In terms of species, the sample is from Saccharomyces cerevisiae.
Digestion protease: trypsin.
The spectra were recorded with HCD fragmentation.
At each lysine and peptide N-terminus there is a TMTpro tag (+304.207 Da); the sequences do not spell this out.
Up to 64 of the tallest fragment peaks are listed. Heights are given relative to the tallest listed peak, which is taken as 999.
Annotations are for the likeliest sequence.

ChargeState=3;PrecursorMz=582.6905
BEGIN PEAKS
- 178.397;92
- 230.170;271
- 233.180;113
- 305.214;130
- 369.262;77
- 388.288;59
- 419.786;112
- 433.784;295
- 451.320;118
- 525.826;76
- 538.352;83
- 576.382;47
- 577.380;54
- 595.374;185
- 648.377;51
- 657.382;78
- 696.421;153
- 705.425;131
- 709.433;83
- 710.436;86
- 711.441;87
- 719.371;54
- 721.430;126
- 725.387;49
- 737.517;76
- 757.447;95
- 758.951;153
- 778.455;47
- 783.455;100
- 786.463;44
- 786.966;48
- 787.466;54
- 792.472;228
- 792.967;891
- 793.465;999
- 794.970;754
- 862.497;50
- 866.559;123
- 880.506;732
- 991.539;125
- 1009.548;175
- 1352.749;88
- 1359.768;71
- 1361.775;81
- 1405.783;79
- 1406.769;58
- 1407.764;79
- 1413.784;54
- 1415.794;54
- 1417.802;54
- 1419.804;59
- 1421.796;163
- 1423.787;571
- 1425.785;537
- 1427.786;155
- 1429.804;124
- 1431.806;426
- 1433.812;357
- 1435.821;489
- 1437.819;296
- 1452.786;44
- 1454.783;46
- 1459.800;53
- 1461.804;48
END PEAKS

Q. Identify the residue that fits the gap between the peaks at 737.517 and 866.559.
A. With a residue mass of 129.043, glutamate (E) matches the gap of 129.042.

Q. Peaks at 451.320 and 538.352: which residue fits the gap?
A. The residue matching the gap of 87.032 is serine (S), residue mass 87.032.

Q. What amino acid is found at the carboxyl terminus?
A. Lysine, symbol K.

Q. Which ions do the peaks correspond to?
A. 305.214: whole tag, 369.262: b1^2, 433.784: b2^2, 451.320: y1, 525.826: b4^2, 538.352: y2, 595.374: y3, 648.377: b7^2, 696.421: y4, 737.517: b1, 783.455: y5, 862.497: y6-H2O, 866.559: b2, 880.506: y6, 991.539: y7-H2O, 1009.548: y7

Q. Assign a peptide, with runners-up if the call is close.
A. KEPSTGSK, very high, 99%